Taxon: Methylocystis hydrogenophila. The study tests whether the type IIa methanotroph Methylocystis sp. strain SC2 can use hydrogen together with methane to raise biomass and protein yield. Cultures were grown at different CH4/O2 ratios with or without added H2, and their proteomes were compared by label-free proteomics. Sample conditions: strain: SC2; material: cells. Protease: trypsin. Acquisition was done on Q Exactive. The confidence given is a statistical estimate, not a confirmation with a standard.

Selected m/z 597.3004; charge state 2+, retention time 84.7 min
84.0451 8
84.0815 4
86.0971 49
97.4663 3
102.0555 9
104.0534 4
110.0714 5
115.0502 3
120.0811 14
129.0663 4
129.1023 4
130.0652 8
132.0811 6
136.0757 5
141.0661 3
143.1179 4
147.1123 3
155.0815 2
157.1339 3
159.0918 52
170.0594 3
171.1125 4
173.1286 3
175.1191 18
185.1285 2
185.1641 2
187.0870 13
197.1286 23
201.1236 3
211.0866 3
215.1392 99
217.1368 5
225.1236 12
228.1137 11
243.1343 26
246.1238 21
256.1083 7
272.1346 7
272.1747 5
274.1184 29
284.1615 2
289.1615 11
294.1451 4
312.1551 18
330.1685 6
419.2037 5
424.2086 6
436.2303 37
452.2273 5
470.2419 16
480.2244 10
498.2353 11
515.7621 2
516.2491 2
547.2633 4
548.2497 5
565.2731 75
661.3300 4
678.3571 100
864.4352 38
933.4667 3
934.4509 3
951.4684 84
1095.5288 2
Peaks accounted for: E-H2O immonium at 84.0451 | L/I immonium at 86.0971 | a1 at 102.0555 | F immonium at 120.0811 | W immonium at 159.0918 | int(LS-CO) at 173.1286 | y1 at 175.1191 | int(LS) at 201.1236 | a2 at 215.1392 | b2-H2O at 225.1236 | b2 at 243.1343 | int(SW-CO) at 246.1238 | int(SW-H2O) at 256.1083 | y2-NH3 at 272.1346 | int(SW) at 274.1184 | y2 at 289.1615 | b3-H2O at 312.1551 | b3 at 330.1685 | y3-NH3 at 419.2037 | y6-NH3^2 at 424.2086 | y3 at 436.2303 | b4-H2O at 498.2353 | b4 at 516.2491 | y4-H2O at 547.2633 | y4-NH3 at 548.2497 | y4 at 565.2731 | y5-NH3 at 661.3300 | y5 at 678.3571 | y6 at 864.4352 | y7-H2O at 933.4667 | y7-NH3 at 934.4509 | y7 at 951.4684
Leading candidate: ELSWLEFNR
Reliability: almost certain, 99%
Calculated monoisotopic mass: 1192.5877 Da | Share of listed intensity explained: 82% | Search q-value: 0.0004 | Residues whose order the peaks leave open: E1-L2